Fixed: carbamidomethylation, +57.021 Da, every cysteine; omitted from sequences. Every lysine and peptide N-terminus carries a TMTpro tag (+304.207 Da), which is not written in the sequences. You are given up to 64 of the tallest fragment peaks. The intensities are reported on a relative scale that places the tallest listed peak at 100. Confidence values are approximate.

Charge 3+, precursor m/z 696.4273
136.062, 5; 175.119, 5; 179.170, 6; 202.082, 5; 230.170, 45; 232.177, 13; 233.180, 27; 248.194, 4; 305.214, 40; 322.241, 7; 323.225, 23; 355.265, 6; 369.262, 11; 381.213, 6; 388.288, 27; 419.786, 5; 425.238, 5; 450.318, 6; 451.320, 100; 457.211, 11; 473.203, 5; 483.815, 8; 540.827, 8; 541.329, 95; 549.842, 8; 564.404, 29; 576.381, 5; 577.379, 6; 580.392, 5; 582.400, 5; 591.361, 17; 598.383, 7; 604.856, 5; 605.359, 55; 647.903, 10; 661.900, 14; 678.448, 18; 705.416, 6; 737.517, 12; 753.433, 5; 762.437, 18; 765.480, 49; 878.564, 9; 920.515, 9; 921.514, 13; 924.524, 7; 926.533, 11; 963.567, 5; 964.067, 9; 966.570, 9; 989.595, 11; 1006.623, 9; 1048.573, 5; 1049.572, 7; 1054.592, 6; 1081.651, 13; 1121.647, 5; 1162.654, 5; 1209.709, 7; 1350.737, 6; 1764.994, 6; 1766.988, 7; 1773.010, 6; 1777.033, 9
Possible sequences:
1. KTQDQISNIK | 99%
Mods: only the fixed ones | Molecular formula: C73[13C]21H162N18[15N]6O27 | Observed mass: 2086.260 Da
Identified fragments: 202.082 = SN internal, 305.214 = intact tag, 369.262 = b1²⁺, 419.786 = b2²⁺, 451.320 = y1, 483.815 = b3²⁺, 541.329 = b4²⁺, 564.404 = y2, 605.359 = b5²⁺, 661.900 = b6²⁺, 678.448 = y3, 705.416 = b7²⁺, 737.517 = b1, 753.433 = b8-H2O²⁺, 762.437 = b8²⁺, 765.480 = y4, 878.564 = y5, 989.595 = y6-NH3, 1006.623 = y6, 1081.651 = b4, 1121.647 = y7, 1209.709 = b5

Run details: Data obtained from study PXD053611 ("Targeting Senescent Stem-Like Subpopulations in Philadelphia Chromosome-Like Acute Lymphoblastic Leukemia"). The sample under study is from Mus musculus. Protein cleavage by trypsin. Fragmentation: HCD; instrument: Q Exactive HF.